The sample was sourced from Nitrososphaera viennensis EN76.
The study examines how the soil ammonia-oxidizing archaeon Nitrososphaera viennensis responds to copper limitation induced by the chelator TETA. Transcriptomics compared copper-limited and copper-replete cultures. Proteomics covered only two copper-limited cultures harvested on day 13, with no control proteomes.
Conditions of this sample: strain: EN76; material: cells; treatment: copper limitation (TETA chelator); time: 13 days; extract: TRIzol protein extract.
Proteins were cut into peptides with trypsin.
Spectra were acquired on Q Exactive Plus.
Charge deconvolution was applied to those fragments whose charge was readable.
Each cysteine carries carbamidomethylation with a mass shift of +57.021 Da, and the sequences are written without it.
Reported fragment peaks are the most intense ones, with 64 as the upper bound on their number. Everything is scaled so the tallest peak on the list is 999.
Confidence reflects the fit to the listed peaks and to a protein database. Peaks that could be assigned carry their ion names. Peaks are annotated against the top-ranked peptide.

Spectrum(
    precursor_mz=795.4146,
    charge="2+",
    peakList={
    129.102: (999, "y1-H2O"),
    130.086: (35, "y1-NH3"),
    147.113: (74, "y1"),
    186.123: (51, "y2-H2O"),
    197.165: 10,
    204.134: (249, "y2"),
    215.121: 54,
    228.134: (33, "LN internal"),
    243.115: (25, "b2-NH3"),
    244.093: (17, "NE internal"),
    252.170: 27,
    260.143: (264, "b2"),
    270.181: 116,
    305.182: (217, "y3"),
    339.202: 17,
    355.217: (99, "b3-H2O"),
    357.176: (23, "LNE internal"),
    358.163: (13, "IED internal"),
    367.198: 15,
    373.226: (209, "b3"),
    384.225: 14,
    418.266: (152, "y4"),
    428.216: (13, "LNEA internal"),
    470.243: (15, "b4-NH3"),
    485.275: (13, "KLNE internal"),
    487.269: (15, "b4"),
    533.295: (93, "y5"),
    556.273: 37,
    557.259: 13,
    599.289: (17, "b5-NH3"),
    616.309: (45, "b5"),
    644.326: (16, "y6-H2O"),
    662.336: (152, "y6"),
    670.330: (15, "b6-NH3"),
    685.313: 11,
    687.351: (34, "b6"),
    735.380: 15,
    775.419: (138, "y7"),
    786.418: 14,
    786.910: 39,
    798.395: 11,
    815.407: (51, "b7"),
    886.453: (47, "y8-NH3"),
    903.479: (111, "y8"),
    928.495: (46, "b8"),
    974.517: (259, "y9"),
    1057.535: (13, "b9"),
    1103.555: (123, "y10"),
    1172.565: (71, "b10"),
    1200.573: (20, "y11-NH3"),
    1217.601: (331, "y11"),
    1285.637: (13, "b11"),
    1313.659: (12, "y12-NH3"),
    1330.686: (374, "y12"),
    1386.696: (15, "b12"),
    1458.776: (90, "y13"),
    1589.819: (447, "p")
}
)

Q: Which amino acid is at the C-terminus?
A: K, lysine.

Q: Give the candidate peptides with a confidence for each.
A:
- MKLNEAQIEDLTGK: 99%

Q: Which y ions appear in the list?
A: y1, y2, y3, y4, y5, y6, y7, y8, y9, y10, y11, y12 and y13.

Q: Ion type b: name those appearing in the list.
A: b2, b3, b4, b5, b6, b7, b8, b9, b10, b11 and b12.

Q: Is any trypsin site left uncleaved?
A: 1 skipped, after K2.